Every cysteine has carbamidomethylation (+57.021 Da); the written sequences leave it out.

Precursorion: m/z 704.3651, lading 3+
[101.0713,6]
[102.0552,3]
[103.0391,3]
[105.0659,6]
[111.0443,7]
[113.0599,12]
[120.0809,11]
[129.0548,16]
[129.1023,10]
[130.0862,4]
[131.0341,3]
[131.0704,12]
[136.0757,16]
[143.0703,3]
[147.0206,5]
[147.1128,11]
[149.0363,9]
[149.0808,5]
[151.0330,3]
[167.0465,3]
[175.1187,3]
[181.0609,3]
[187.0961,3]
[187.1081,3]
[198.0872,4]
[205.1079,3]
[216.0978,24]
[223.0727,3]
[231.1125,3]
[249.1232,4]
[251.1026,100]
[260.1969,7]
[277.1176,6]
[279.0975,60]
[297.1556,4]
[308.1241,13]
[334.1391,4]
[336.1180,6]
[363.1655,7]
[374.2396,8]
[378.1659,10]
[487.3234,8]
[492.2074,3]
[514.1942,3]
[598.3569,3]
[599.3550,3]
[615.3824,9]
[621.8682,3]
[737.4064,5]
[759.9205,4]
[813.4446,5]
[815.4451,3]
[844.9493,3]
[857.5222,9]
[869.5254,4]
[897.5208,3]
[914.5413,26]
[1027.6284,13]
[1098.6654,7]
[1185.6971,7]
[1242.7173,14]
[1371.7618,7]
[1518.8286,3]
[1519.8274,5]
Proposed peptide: DYVSQFEGSALGKQ(deam)LNLKL, moderate, 80%; or DYVSQFEGSALGKQLN(deam)LKL, very weak, 5%
Source protein: Apolipoprotein A-I (APOA1, P02647); Position in protein: 52-70; Protein's organism: Homo sapiens
Ion assignments (top candidate):
251.1026 a2
279.0975 b2
914.5413 y8
136.0757 Y immonium
1242.7173 y12
1027.6284 y9
120.0809 F immonium
378.1659 b3
857.5222 y7
487.3234 y4
260.1969 y2
1185.6971 y11
1371.7618 y13
1098.6654 y10
101.0713 Q immonium
277.1176 FE internal
1519.8274 y14 iso1
759.9205 y14^2
1518.8286 y14
102.0552 E immonium
815.4451 y15-NH3^2
897.5208 y8-NH3
621.8682 y12^2

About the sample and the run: The sample is from Homo sapiens. Sample conditions: material: high density lipoprotein (HDL) particles; clinical group: chronic heart failure, NYHA class IIIb; fraction: SCX salt step 100 mM; method: 2D SCX/RP LC-MS/MS, Q Exactive. Fragmented using HCD.